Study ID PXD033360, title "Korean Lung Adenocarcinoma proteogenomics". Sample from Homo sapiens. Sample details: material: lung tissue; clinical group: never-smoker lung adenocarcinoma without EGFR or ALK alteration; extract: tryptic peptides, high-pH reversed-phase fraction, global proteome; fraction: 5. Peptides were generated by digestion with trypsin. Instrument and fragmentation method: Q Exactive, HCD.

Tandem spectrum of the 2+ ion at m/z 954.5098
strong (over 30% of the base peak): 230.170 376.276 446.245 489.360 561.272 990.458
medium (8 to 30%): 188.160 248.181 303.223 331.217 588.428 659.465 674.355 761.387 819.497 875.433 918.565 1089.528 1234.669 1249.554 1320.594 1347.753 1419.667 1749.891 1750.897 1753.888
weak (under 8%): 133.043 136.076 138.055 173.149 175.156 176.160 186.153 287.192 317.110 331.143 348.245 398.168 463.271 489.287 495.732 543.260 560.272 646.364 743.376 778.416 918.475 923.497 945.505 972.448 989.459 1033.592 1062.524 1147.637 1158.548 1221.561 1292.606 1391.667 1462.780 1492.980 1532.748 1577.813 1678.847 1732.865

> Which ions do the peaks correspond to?
* 133.043 = immonium C(cam)
* 230.170 = cleaved tag
* 303.223 = a1
* 317.110 = internal-SND
* 331.143 = internal-VC(cam)A
* 331.217 = b1
* 376.276 = y1
* 446.245 = b2
* 489.360 = y2
* 543.260 = b3-18
* 561.272 = b3
* 588.428 = y3
* 646.364 = a4
* 659.465 = y4
* 674.355 = b4
* 743.376 = b5-18
* 761.387 = b5
* 819.497 = y5
* 875.433 = b6
* 918.565 = y6
* 945.505 = p-18^2
* 972.448 = b7-18
* 990.458 = b7
* 1033.592 = y7
* 1089.528 = b8
* 1147.637 = y8
* 1221.561 = a9
* 1234.669 = y9
* 1249.554 = b9
* 1292.606 = a10
* 1320.594 = b10
* 1347.753 = y10
* 1391.667 = a11
* 1419.667 = b11
* 1462.780 = y11
* 1532.748 = b12
* 1577.813 = y12

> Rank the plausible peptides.
(tmt)-TDDLSNDVC(cam)AVLK(tmt) (confident, 99%)

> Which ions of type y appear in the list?
y1, y2, y3, y4, y5, y6, y7, y8, y9, y10, y11 and y12.

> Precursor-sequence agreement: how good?
The m/z should be 954.5111 in theory, so the error is -1.3 ppm.

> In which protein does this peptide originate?
Serine/threonine-protein kinase N2 (PKN2, Q16513), residues 386 to 398.

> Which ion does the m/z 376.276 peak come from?
m/z 376.276 is y1: the last residue (K), charge 1+.